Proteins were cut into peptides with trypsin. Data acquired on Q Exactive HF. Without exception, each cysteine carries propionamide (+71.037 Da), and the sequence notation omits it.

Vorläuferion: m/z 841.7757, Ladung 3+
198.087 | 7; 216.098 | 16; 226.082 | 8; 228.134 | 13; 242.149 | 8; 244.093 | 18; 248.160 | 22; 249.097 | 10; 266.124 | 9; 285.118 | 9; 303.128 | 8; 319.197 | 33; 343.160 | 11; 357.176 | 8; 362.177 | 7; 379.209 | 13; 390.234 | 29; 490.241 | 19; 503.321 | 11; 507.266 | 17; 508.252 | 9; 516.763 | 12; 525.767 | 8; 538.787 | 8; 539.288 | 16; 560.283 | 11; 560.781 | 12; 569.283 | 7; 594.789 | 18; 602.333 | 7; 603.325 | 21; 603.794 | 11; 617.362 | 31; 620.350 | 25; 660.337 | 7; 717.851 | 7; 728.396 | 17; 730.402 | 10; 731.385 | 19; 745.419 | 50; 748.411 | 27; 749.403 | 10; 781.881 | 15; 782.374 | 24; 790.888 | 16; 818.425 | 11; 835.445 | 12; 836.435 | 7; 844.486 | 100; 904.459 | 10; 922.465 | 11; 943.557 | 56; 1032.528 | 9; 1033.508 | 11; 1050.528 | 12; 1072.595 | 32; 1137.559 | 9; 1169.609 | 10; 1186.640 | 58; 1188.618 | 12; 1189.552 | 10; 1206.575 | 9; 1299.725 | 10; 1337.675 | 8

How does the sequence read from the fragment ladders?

The precursor at m/z 841.7757 with charge 3+ has a neutral mass of 2522.305 Da.

y ladder from the C-terminus, baseline water + proton = 19.018:
y2 248.160: +229.142 = a gap consistent with K + T
y3 319.197: +71.037 = A
y4 390.234: +71.037 = A
y5 503.321: +113.087 = L/I
y6 617.362: +114.041 = N
y7 745.419: +128.057 = Q
y8 844.486: +99.067 = V
y9 943.557: +99.071 = V
y10 1072.595: +129.038 = E
y11 1186.640: +114.045 = N
y12 1299.725: +113.085 = L/I
From the final y ion to the whole peptide (MH+): 1223.59 = residues left unassigned

b ions in order from the N-terminus, measured from a proton (1.007):
b2 266.124: +265.117 = a gap consistent with H + Q
b3 379.209: +113.085 = L/I
b4 507.266: +128.057 = Q
b5 620.350: +113.084 = L/I
b6 748.411: +128.061 = Q
b7 835.445: +87.034 = S
b8 922.465: +87.020 = S
b9 1050.528: +128.063 = Q
b10 1137.559: +87.031 = S
b12 1337.675: +200.116 = a gap consistent with L/I + S, or T + V

Joining the ladders at b 1137.559 and y 1299.725: 87.04 = S

The steps fix {265.117}LQLQSSQSSLNEVVQNLAA{229.142}, where a mass stands for residues that they leave open. Read L as L or I.

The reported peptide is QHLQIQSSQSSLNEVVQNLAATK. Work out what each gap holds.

QH weighs 265.117, for the gap of 265.117.
TK weighs 229.143, for the gap of 229.142.
Total: 2522.309 Da calculated, 2522.305 Da from the precursor.

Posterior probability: 99%
Annotation:
m/z 198.09: int(QS-18)
m/z 216.10: int(QS)
m/z 226.08: int(NE-18)
m/z 228.13: int(LN)
m/z 242.15: int(LQ)
m/z 244.09: int(NE)
m/z 248.16: y2
m/z 249.10: b2-17
m/z 266.12: b2
m/z 285.12: int(QSS-18)
m/z 303.13: int(QSS)
m/z 319.20: y3
m/z 343.16: int(NEV)
m/z 357.18: int(LNE)
m/z 362.18: b3-17
m/z 379.21: b3
m/z 390.23: y4
m/z 490.24: b4-17
m/z 503.32: y5
m/z 507.27: b4
m/z 516.76: b9-18(2+)
m/z 525.77: b9(2+)
m/z 560.28: b10-18(2+)
m/z 560.78: b10-18(2+) isotope
m/z 569.28: b10(2+)
m/z 602.33: b5-18
m/z 603.33: b5-17
m/z 603.79: b11-18(2+)
m/z 617.36: y6
m/z 620.35: b5
m/z 660.34: b12-18(2+)
m/z 717.85: b13-17(2+)
m/z 728.40: y7-17
m/z 730.40: b6-18
m/z 731.39: b6-17
m/z 745.42: y7
m/z 748.41: b6
m/z 781.88: b14-18(2+)
m/z 782.37: b14-17(2+)
m/z 790.89: b14(2+)
m/z 818.43: b7-17
m/z 835.45: b7
m/z 836.44: y16-17(2+)
m/z 844.49: y8
m/z 904.46: b8-18
m/z 922.47: b8
m/z 943.56: y9
m/z 1032.53: b9-18
m/z 1033.51: b9-17
m/z 1050.53: b9
m/z 1072.60: y10
m/z 1137.56: b10
m/z 1169.61: y11-17
m/z 1186.64: y11
m/z 1206.58: b11-18
m/z 1299.73: y12
m/z 1337.68: b12